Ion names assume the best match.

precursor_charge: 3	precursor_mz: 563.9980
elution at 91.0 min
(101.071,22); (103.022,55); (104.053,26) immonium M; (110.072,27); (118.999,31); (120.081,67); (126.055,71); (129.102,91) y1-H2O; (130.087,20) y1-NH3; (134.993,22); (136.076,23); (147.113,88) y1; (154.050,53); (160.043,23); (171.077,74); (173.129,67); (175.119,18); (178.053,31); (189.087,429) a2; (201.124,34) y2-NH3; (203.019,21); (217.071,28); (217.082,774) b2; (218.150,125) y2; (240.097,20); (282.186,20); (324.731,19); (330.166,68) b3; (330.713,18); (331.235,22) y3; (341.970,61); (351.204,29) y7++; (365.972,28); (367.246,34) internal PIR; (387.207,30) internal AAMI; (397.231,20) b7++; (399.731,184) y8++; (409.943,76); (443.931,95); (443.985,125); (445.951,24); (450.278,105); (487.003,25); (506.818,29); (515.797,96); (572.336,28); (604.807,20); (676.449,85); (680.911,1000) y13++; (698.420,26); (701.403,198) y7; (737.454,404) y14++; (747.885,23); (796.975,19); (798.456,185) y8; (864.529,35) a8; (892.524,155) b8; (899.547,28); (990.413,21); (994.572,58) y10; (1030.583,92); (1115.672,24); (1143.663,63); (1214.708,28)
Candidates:
  SELPIRPVPPAAMIAK (firm, 99%)
PTMs: none | Molecular formula: C77H132N20O20S | Theoretical neutral mass: 1688.9647 Da | Error: +4.4 ppm | Explained intensity: 69% | Bonds covered: 9 of 15 | Measured neutral mass: 1688.972 Da | Order not shown by the fragments: S1-E2, P4-R6, P10-M13

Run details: Organism: Homo sapiens. The proteins were cleaved with trypsin. Ions fragmented via HCD.